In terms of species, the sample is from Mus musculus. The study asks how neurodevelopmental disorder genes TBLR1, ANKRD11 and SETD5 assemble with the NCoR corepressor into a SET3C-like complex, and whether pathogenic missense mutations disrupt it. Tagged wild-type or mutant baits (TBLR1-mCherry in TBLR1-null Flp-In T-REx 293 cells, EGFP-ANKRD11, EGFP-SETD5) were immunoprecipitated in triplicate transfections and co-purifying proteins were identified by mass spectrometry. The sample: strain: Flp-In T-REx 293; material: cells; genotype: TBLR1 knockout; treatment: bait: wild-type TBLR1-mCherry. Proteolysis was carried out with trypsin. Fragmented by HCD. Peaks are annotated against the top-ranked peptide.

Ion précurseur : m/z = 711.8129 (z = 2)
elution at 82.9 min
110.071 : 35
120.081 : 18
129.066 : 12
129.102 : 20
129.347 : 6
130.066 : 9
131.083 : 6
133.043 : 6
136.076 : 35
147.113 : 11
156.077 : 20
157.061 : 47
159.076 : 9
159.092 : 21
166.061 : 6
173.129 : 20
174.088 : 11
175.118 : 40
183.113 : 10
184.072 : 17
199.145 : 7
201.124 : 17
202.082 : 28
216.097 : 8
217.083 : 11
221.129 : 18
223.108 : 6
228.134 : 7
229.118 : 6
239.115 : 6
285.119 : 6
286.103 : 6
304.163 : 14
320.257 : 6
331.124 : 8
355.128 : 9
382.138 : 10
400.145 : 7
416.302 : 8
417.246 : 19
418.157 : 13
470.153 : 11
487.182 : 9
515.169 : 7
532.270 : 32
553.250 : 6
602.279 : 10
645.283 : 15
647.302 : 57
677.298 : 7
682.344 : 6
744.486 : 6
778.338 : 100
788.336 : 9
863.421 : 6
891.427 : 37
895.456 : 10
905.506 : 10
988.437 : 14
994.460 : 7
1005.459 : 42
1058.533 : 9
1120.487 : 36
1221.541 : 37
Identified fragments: {"174.088": "a2", "175.118": "y1", "184.072": "b2-H2O", "201.124": "int DI-CO", "202.082": "b2", "217.083": "int TD", "228.134": "int NL", "229.118": "int DI", "285.119": "b3-H2O", "304.163": "y2", "331.124": "int TDN", "400.145": "b4-H2O", "417.246": "y3", "418.157": "b4", "515.169": "b5-NH3", "532.270": "y4", "645.283": "b6", "647.302": "y5", "778.338": "y6", "891.427": "y7", "988.437": "y8-NH3", "1005.459": "y8", "1120.487": "y9", "1221.541": "y10"}
ID: [Carbamidomethyl]-GSTDNLMDDIER
Certainty: 0.65
Observed mass: 1421.611 Da